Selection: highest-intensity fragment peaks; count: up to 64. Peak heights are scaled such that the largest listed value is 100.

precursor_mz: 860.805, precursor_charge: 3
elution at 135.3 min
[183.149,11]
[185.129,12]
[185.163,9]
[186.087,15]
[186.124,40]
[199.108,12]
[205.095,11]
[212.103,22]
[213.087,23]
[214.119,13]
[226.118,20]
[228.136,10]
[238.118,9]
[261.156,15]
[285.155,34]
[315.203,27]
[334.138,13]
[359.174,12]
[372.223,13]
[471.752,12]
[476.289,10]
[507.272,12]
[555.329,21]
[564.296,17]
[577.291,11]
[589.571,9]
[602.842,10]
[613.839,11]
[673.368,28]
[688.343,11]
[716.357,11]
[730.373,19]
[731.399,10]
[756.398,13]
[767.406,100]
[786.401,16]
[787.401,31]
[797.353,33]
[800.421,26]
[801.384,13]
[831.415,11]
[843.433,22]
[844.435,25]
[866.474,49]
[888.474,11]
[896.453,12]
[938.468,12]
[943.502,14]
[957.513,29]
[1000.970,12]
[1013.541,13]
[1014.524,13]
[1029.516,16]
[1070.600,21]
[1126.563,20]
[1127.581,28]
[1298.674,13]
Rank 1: DFK[+57.0215]PIANVANVANVIAVNPNFPAK, 0.35
Labelled peaks:
m/z 285.155: int ANV
m/z 787.401: y7
m/z 957.513: y9
m/z 673.368: y6
m/z 1127.581: b10
m/z 315.203: y3
m/z 843.433: b7
m/z 1070.600: y10
m/z 564.296: b10++
m/z 1013.541: b9
m/z 471.752: b8++
m/z 507.272: b9++

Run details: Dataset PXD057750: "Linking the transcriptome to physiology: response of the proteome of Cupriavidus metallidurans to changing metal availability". The sample material stems from Cupriavidus metallidurans CH34. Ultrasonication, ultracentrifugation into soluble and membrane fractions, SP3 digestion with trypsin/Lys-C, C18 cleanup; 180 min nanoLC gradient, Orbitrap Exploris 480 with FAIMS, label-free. Recorded for this sample: medium: Tris-buffered mineral salt medium with sodium gluconate. The protease here was trypsin. Acquisition details: instrument Orbitrap Exploris 480, fragmentation HCD.